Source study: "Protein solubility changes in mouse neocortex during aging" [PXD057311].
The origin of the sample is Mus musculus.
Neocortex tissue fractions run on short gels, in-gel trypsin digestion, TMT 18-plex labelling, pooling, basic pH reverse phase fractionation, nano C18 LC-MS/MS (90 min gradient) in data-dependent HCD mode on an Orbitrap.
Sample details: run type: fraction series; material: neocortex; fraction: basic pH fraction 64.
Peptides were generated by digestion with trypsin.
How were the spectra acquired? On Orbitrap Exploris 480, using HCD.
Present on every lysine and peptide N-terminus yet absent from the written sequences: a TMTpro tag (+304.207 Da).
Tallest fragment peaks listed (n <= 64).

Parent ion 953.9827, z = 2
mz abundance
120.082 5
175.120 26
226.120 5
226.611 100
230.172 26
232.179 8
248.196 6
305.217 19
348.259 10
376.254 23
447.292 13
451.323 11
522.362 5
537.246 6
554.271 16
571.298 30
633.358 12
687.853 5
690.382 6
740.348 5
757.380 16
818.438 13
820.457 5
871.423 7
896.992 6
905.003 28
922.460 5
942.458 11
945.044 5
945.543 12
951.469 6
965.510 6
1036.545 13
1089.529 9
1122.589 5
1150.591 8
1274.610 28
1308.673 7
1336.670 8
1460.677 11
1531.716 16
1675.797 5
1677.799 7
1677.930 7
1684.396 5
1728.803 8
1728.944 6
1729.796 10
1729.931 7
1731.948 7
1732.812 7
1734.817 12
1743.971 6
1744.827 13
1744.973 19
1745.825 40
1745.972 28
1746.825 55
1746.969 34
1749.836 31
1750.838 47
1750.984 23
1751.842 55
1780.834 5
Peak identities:
y5 571.298
y11 1274.610
y1 175.120
b1 376.254
cleaved tag 305.217
y14 1531.716
y6 757.380
y5-NH3 554.271
b6 818.438
b2 447.292
b8 1036.545
b4 633.358
y13 1460.677
y8 942.458
a1 348.259
y9 1089.529
b9 1150.591
b10 1336.670
a10 1308.673
y7 871.423
b7 965.510
b5 690.382
y6-NH3 740.348
a9 1122.589
F immonium 120.082
Sequences that fit:
1. AAGEGQFANWPQGNR [99%]
Chemical formula: C77[13C]7H124N24[15N]2O25
Theoretical neutral mass: 1905.9406 Da
Mass error: +5.3 ppm
Explained intensity: 32%
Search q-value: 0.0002
Protein match: Putative gag-pol protein (gag-pol, A0A346I7J8)
Observed mass: 1905.951 Da